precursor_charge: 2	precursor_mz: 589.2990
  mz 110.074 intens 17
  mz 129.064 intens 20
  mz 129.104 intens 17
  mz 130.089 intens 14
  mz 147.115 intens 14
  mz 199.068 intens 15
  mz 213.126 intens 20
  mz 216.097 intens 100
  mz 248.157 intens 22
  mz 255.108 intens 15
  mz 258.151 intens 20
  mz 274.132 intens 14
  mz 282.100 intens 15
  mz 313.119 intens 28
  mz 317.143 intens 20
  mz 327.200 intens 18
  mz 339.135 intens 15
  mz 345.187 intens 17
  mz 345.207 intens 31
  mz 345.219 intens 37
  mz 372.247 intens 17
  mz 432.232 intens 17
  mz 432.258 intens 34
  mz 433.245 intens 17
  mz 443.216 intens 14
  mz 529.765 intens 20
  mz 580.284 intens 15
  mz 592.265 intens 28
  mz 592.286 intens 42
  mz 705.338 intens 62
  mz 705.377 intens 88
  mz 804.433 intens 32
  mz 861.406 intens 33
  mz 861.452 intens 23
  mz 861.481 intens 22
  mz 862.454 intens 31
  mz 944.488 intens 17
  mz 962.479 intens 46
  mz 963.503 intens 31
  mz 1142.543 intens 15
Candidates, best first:
1) TNTGVLC(+57.02)SPTK (secure)
Mods: carbamidomethylation on C7
Calculated mass: 1176.5809 Da
Intensity explained: 53%
Backbone bonds with an ion: 9 of 10
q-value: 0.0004
Source protein: Uncharacterized protein pnhd.S (pnhd.S, A0A1L8HNL9)
Taxon: Xenopus laevis
Order not fixed by the main ion series: T1-N2
Assignments:
ion	m/z
y1	147.115
y2	248.157
y3	345.207
y4	432.258
y5	592.286
y6	705.377
y7	804.433
y8	861.452
y9	962.479
b2	216.097
b3	317.143
y1-H2O	129.104
y1-NH3	130.089
y3-H2O	327.200
y9-H2O	944.488
y10-H2O^2	529.765
b2-NH3	199.068
prec-H2O^2	580.284

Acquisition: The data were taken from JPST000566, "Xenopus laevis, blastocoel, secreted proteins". The sample was prepared from Xenopus laevis. Protease used: trypsin.